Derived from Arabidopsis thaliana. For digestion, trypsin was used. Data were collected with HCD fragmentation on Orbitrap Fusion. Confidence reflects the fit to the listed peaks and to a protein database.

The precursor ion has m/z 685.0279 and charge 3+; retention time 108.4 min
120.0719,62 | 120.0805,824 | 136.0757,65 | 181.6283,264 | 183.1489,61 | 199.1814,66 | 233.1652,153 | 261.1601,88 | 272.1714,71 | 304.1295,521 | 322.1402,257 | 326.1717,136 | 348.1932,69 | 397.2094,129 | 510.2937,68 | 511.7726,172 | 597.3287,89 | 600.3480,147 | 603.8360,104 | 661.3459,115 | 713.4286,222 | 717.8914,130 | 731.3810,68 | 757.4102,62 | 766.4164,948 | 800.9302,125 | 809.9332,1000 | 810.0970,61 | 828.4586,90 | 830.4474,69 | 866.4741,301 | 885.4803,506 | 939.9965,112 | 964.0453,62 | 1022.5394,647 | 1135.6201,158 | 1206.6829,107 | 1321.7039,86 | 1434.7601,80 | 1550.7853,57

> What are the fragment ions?
F immonium 120.08, internal FL-CO 233.17, internal FL 261.16, y2 272.17, b3-H2O 304.13, b3 322.14, internal PLD 326.17, internal SFL 348.19, internal PLDA 397.21, internal PLDAL 510.29, y10^2 511.77, y6 600.35, y12^2 603.84, y13^2 661.35, y7 713.43, y14^2 717.89, y15-H2O^2 757.41, y15^2 766.42, y16-H2O^2 800.93, y16^2 809.93, y8 828.46, y17^2 866.47, y9 885.48, b19^2 940.00, y10 1022.54, y11 1135.62, y13 1321.70, y14 1434.76

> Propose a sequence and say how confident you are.
SSFLSPLDALHGDIGALSPR (very strong)

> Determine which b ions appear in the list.
b3 and b19.

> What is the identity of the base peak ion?
m/z 809.9332 is identified as y16^2, representing the last 16 residues (SPLDALHGDIGALSPR), charge 2+.

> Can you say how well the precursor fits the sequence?
Calculated m/z 685.0286 implies an error of -1.0 ppm.

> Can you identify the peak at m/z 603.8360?
Identity of m/z 603.8360: y12^2 - the last 12 residues (ALHGDIGALSPR), charge 2+.